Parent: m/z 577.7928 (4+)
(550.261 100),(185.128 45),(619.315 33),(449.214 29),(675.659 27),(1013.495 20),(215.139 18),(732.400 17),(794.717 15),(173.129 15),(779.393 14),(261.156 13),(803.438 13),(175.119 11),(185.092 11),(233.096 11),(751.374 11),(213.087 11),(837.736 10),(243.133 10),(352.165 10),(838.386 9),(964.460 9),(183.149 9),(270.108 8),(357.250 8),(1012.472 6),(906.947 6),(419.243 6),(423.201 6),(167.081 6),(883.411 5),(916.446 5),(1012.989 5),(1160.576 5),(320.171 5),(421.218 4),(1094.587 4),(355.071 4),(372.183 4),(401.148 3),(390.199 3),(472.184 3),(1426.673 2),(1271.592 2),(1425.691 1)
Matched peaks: [(261.156, "y2 +NK"), (390.199, "y3 +E"), (779.393, "y6 +FLE"), (916.446, "y7 +H"), (1160.576, "y9 +FP"), (1425.691, "y11 +HQ"), (906.947, "y15 2+"), (964.460, "y16 2+ +D"), (1012.989, "y17 2+ +P"), (675.659, "y17 3+"), (185.128, "b2 +LA"), (270.108, "int PDG"), (401.148, "int PDGM"), (472.184, "int PDGMA")]
Putative peptide: LAVPDGMAKHQFPHFLEENK [firm]
Modifications: none
Molecular formula: C105H158N28O29S
Monoisotopic mass: 2307.1470 Da
Mass error: -2.1 ppm
Backbone bonds with an ion: 10 of 19
Protein's organism: Mus musculus
Stretches of unproven order: L1-A2, G6-K9, H10-Q11, F12-P13, F15-E17, N19-K20

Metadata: Biological source: Mus musculus. The peptides come from proteins digested with trypsin. Acquired on Q Exactive HF-X with HCD.